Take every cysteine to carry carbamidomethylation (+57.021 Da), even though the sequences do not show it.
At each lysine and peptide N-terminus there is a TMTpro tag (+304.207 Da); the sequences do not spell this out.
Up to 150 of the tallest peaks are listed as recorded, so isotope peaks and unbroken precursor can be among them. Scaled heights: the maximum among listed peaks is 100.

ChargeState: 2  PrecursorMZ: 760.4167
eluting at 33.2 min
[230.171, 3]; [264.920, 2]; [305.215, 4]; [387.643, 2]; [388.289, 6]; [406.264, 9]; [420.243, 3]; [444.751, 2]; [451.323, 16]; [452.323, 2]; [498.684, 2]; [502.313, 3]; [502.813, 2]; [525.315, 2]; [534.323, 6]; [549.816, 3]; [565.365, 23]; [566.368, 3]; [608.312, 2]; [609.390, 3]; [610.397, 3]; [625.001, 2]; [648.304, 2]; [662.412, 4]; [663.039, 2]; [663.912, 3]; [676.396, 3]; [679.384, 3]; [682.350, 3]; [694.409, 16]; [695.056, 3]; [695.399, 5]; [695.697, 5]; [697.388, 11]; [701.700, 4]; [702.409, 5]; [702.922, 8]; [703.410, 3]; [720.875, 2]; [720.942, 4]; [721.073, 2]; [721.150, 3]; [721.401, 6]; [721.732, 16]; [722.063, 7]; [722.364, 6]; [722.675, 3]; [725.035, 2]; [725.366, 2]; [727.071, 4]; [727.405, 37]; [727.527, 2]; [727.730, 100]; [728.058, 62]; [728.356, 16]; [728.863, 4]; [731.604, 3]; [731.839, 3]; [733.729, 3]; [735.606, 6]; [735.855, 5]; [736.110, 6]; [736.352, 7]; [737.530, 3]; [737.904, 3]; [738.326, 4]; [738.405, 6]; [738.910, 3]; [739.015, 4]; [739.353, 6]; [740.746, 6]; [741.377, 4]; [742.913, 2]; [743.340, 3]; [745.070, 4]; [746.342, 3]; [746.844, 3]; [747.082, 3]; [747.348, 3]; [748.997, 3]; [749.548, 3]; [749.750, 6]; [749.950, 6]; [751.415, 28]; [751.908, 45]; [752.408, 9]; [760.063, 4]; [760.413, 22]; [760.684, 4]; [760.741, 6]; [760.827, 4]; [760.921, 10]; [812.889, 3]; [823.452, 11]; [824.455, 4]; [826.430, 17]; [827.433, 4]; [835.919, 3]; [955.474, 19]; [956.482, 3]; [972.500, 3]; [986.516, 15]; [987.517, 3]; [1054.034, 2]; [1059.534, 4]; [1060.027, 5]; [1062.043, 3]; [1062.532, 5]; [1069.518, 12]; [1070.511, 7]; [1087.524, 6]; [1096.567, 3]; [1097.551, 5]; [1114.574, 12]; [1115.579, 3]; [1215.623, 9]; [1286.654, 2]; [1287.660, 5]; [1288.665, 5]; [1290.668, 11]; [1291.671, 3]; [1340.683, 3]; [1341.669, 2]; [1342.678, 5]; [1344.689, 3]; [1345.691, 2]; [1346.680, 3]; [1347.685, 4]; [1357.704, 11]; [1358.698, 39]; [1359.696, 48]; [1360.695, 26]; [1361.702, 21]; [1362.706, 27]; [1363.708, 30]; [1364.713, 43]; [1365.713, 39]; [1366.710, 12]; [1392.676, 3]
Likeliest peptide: TQYEENK
Match confidence: high, 99%
Other contenders: none
Modified residues: only the fixed ones
Formula: C54[13C]14H108N12[15N]4O22
Theoretical neutral mass: 1518.8175 Da
Error: +0.9 ppm
Matched intensity: 24%
Bonds covered: 6 of 6
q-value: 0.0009
Neutral mass: 1518.819 Da
Peaks accounted for: [(451.32, "y1"), (565.37, "y2"), (694.41, "y3"), (823.45, "y4"), (986.52, "y5"), (1114.57, "y6"), (406.26, "b1"), (534.32, "b2"), (697.39, "b3"), (826.43, "b4"), (955.47, "b5"), (1069.52, "b6"), (676.40, "y3-H2O"), (1096.57, "y6-H2O"), (1097.55, "y6-NH3"), (751.42, "prec-H2O++"), (751.91, "prec-NH3++"), (305.22, "intact tag"), (452.32, "y1 isotope"), (566.37, "y2 isotope"), (752.41, "prec-NH3++ isotope"), (824.46, "y4 isotope"), (827.43, "b4 isotope"), (956.48, "b5 isotope"), (987.52, "y5 isotope"), (1115.58, "y6 isotope")]

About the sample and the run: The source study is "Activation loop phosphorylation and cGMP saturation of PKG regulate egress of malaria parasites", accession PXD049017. The sample was sourced from Plasmodium falciparum 3D7. Experimental condition: strain: 3D7; material: schizonts; treatment: compound 2 for 2 h then washout for 15 min; extract: phosphopeptides (SMOAC TiO2 and Fe-NTA), high pH reversed-phase fraction; tmt mix: PKG-GFP control, pkg T695A and pkg T695E lines (rapamycin treated), 3 biological x 2 technical replicates; fraction: 4. Proteins were subjected to digestion with trypsin. Instrument: Orbitrap Eclipse; fragmentation: CID.